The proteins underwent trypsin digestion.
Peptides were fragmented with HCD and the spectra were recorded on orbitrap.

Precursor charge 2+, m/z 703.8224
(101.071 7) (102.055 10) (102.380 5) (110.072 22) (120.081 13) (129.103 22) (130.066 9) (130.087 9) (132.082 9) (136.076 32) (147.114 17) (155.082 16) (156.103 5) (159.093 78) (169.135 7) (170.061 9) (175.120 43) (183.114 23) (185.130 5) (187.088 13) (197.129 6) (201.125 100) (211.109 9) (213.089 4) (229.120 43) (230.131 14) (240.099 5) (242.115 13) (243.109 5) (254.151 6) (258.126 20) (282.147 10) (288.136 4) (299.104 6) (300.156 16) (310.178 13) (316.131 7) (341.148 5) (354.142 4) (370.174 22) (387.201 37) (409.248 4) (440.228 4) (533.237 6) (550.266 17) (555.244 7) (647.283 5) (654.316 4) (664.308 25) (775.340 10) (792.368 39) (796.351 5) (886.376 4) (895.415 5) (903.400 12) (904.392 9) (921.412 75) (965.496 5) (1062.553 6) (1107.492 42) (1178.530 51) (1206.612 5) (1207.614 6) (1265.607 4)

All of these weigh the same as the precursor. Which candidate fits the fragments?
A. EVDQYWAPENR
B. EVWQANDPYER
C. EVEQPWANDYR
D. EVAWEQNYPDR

The answer is D. Matched b and y ion counts: 3 for A, 3 for B, 4 for C and 10 for D.

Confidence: almost certain
Interpreted peaks: y1 175.120, y3 387.201, y4 550.266, y5 664.308, y6 792.368, y7 921.412, y8 1107.492, y9 1178.530, b2 229.120, b3 300.156, y3-NH3 370.174, y4-NH3 533.237, y5-NH3 647.283, y6-NH3 775.340, y7-H2O 903.400, y7-NH3 904.392, b2-H2O 211.109, b3-H2O 282.147, a1 102.055, a2 201.125, int(PD) 213.089, int(AW-CO) 230.131, int(QN) 243.109, int(AW) 258.126, int(WE-CO) 288.136, int(WE) 316.131, immonium Q 101.071, immonium Y 136.076, immonium W 159.093